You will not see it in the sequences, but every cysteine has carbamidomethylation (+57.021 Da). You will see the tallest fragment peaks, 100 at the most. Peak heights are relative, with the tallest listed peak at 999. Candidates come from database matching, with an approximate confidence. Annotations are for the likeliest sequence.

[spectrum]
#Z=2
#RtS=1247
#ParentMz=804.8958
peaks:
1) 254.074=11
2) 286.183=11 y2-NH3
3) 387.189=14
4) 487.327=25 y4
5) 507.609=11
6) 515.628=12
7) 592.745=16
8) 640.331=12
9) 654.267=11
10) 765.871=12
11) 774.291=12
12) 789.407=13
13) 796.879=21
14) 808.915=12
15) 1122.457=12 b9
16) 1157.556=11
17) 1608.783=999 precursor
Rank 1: DSLYCDRPDALKR, uncertain
Measured neutral mass: 1607.777 Da

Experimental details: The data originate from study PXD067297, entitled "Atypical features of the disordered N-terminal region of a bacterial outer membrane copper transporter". Species: Caulobacter vibrioides NA1000. The sample was digested using trypsin. Acquisition instrument: timsTOF Pro.